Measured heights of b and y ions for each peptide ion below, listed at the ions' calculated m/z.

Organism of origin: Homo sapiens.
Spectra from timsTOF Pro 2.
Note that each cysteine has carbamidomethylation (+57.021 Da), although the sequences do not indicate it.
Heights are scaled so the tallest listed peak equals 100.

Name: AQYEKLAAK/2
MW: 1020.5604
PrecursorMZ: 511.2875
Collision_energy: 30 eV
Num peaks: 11
218.150 30 y(2)
289.187 23 y(3)
363.166 61 b(3)
402.271 69 y(4)
492.209 48 b(4)
530.366 11 y(5)
659.409 34 y(6)
733.388 41 b(6)
804.425 21 b(7)
822.472 100 y(7)
875.462 30 b(8)

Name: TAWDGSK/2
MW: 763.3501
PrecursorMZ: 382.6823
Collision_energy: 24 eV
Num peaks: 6
291.166 45 y(3)
406.193 38 y(4)
474.198 50 b(4)
592.273 100 y(5)
618.252 54 b(6)
663.310 53 y(6)

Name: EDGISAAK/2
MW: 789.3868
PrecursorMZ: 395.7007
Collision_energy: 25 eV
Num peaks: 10
218.150 32 y(2)
245.077 38 b(2)
289.187 36 y(3)
302.098 47 b(3)
376.219 100 y(4)
489.303 78 y(5)
546.325 77 y(6)
573.251 47 b(6)
644.289 13 b(7)
661.352 70 y(7)

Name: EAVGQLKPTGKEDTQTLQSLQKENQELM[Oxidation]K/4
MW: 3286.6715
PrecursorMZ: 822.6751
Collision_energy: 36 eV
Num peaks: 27
294.148 24 y(2)
357.177 58 b(4)
485.235 32 b(5)
518.261 100 y(8)²⁺
536.275 27 y(4)
598.320 29 b(6)
619.841 43 b(12)²⁺
677.354 58 b(13)²⁺
682.348 70 y(11)²⁺
726.414 52 b(7)
746.377 25 y(12)²⁺
778.376 49 y(6)
791.907 66 b(15)²⁺
802.919 90 y(13)²⁺
823.467 81 b(8)
842.431 49 b(16)²⁺
853.443 37 y(14)²⁺
907.419 53 y(7)
963.002 47 b(18)²⁺
967.996 72 y(16)²⁺
1006.518 35 b(19)²⁺
1025.510 73 y(17)²⁺
1035.514 55 y(8)
1063.060 62 b(20)²⁺
1090.031 35 y(18)²⁺
1163.573 40 y(9)
1281.639 52 y(22)²⁺

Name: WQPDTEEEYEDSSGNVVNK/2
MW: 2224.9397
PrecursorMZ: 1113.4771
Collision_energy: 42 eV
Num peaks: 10
261.156 64 y(2)
315.145 28 b(2)
717.389 73 y(7)
757.315 91 b(6)
804.421 28 y(8)
919.448 100 y(9)
1048.491 14 y(10)
1340.596 65 y(12)
1469.639 78 y(13)
1596.597 57 b(13)

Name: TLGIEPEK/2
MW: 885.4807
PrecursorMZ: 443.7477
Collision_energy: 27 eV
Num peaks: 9
272.160 4 b(3)
276.155 2 y(2)
373.208 15 y(3)
502.251 14 y(4)
514.287 6 b(5)
615.335 10 y(5)
672.356 100 y(6)
740.383 3 b(7)
785.440 6 y(7)

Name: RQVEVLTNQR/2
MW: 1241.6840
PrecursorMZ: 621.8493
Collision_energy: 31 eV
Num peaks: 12
384.235 43 b(3)
513.278 100 b(4)
612.346 77 b(5)
631.352 50 y(5)
725.430 74 b(6)
730.421 67 y(6)
826.478 82 b(7)
859.463 65 y(7)
940.521 57 b(8)
958.532 12 y(8)
1068.580 66 b(9)
1086.590 60 y(9)

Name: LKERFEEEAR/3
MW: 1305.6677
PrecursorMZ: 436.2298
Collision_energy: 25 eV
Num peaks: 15
246.156 10 y(2)
371.229 17 b(3)
375.199 6 y(3)
402.224 6 b(6)²⁺
466.745 7 b(7)²⁺
468.730 7 y(7)²⁺
504.241 9 y(4)
527.330 6 b(4)
533.252 100 y(8)²⁺
597.299 56 y(9)²⁺
633.284 7 y(5)
780.352 12 y(6)
803.441 5 b(6)
932.484 6 b(7)
936.453 4 y(7)

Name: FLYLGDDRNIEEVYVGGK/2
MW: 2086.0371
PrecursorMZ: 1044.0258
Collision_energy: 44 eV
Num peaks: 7
261.160 85 b(2)
360.224 100 y(4)
523.287 96 y(5)
622.356 31 y(6)
993.525 65 y(9)
1094.526 35 b(9)
1207.611 50 b(10)

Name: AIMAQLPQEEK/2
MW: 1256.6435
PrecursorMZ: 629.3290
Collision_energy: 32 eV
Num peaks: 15
276.155 32 y(2)
316.169 45 b(3)
387.206 34 b(4)
405.198 23 y(3)
515.265 18 b(5)
533.257 16 y(4)
628.349 26 b(6)
630.309 100 y(5)
725.401 15 b(7)
743.393 32 y(6)
853.460 17 b(8)
871.452 61 y(7)
942.489 38 y(8)
1073.530 22 y(9)
1111.545 26 b(10)

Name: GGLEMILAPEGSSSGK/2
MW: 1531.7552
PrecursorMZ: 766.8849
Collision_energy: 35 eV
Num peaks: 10
357.177 80 b(4)
378.198 66 y(4)
488.217 100 b(5)
601.301 15 b(6)
651.294 39 y(7)
748.347 14 y(8)
785.423 79 b(8)
819.384 90 y(9)
932.468 87 y(10)
1045.552 34 y(11)

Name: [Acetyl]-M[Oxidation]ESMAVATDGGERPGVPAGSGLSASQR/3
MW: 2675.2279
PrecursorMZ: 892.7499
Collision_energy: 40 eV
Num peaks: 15
319.096 83 b(2)
390.210 92 y(3)
515.767 88 y(11)²⁺
608.205 93 b(5)
707.274 68 b(6)
720.389 68 y(15)²⁺
778.311 26 b(7)
841.932 69 y(18)²⁺
949.969 50 y(20)²⁺
985.488 72 y(21)²⁺
1035.022 47 y(22)²⁺
1051.407 51 b(10)
1070.541 100 y(23)²⁺
1244.098 52 y(26)²⁺
1646.715 23 b(16)

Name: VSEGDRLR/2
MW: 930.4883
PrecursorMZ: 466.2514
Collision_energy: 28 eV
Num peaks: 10
288.203 38 y(2)
316.150 28 b(3)
444.304 28 y(3)
488.199 30 b(5)
559.331 34 y(4)
616.353 54 y(5)
644.300 48 b(6)
745.395 51 y(6)
757.384 39 b(7)
832.427 100 y(7)

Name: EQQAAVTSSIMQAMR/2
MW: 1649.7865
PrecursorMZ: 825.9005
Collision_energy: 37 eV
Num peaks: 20
258.108 9 b(2)
306.159 16 y(2)
377.197 40 y(3)
386.167 22 b(3)
457.204 35 b(4)
505.255 40 y(4)
528.241 100 b(5)
627.310 33 b(6)
636.296 50 y(5)
728.357 33 b(7)
749.380 22 y(6)
815.389 12 b(8)
836.412 30 y(7)
902.421 5 b(9)
923.444 39 y(8)
1024.491 90 y(9)
1123.560 100 y(10)
1194.597 53 y(11)
1265.634 33 y(12)
1393.693 13 y(13)